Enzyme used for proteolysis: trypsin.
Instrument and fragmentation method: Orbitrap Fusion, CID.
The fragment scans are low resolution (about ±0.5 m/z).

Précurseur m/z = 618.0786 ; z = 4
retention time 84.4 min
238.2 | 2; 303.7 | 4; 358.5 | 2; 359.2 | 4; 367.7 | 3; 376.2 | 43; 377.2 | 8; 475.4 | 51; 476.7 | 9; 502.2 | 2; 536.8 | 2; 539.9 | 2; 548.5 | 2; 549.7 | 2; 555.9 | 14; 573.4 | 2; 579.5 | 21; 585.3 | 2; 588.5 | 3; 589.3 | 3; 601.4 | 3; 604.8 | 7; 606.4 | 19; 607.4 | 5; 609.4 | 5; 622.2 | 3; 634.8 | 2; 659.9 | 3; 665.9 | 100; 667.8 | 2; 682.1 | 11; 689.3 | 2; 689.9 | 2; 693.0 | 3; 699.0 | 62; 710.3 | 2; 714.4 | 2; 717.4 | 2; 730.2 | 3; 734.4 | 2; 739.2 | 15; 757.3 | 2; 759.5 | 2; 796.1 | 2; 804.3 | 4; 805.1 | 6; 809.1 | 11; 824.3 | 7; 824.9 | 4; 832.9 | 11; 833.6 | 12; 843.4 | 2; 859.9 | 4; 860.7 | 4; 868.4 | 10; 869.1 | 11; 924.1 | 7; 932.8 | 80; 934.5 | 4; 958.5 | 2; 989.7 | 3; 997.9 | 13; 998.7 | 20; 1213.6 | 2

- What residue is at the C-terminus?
  K, that is, lysine.

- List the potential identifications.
  EIELEDK[TMT6plex]FENMGAQMVK[TMT6plex], probability 0.99

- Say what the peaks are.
  376.2,y1
475.4,y2
606.4,y3
303.7,y3++
367.7,y4++
682.1,b9++
739.2,b10++
832.9,b12++
868.4,b13++
932.8,b14++
997.9,b15++
359.2,y1-NH3
377.2,y1 isotope
607.4,y3 isotope

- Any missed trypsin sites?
  The missed-cleavage count is 1, with no cut after K7.

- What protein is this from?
  Chaperonin GroEL (groEL, P0A6F7), residues 59 to 75.